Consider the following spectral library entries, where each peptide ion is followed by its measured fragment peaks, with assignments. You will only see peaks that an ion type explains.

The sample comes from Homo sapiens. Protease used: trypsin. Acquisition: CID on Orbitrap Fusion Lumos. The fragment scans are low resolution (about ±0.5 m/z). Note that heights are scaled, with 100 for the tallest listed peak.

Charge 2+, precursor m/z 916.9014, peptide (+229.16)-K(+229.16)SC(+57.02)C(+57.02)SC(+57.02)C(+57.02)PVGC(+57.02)
432.26 (9) [y4]  587.48 (5) [b1]
592.21 (5) [y5]  656.54 (2) [b2-H2O]
701.32 (56) [b7 2+]  749.87 (14) [b8 2+]
799.41 (100) [b9 2+]  827.87 (46) [b10 2+]
834.51 (1) [b3]  908.07 (6) [precursor-H2O 2+]
994.55 (2) [b4]  1063.53 (1) [b5-H2O]
1081.59 (4) [b5]  1213.60 (2) [a6]
1241.60 (9) [b6]  1373.62 (5) [a7]
1401.60 (19) [b7]  1402.73 (3) [b7 isotope]
How sure: secure

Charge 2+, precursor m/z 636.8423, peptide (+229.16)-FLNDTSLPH
235.09 (18) [y2-H2O]  253.09 (22) [y2]
366.19 (2) [y3]  490.34 (2) [b2]
554.26 (12) [y5]  628.00 (9) [precursor-H2O 2+]
719.35 (22) [b4]  820.51 (2) [b5]
889.55 (6) [b6-H2O]  907.44 (15) [b6]
992.56 (6) [a7]  1002.61 (18) [b7-H2O]
1020.56 (100) [b7]  1021.44 (4) [b7 isotope]
How sure: secure